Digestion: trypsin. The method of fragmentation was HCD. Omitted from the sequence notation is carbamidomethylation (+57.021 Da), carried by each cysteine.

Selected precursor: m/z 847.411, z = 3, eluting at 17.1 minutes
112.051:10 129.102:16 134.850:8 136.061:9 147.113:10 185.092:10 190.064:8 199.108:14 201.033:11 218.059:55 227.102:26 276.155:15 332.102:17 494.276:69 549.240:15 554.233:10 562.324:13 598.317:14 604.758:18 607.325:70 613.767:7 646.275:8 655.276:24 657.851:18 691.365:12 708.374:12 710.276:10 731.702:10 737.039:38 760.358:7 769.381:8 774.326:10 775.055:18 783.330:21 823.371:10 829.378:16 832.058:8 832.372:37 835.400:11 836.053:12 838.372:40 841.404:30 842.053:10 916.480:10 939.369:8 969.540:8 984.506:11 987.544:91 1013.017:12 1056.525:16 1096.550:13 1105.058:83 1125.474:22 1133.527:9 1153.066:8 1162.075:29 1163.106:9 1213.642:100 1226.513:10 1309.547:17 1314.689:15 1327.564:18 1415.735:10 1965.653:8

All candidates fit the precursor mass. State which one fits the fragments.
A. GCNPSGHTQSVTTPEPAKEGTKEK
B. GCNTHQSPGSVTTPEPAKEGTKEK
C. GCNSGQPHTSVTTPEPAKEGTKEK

A = GCNPSGHTQSVTTPEPAKEGTKEK. Count the b and y ions that match: 25 for A, 21 for B and 21 for C.

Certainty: good, 90%
Interpreted peaks:
147.113 y1
276.155 y2
562.324 y5
691.365 y6
987.544 y9
494.276 y9^2
1213.642 y11
607.325 y11^2
1314.689 y12
657.851 y12^2
1415.735 y13
708.374 y13^2
984.506 y18^2
1013.017 y19^2
1056.525 y20^2
1105.058 y21^2
737.039 y21^3
1162.075 y22^2
775.055 y22^3
218.059 b2
332.102 b3
710.276 b7
939.369 b9
1125.474 b11
1226.513 b12
613.767 b12^2
1327.564 b13
129.102 y1-H2O
969.540 y9-H2O
598.317 y11-H2O^2
1096.550 y21-NH3^2
1153.066 y22-H2O^2
554.233 b11-H2O^2
604.758 b12-H2O^2
1309.547 b13-H2O
655.276 b13-H2O^2
190.064 a2
841.404 precursor-H2O^3
185.092 internal PS
199.108 internal TP
227.102 internal PE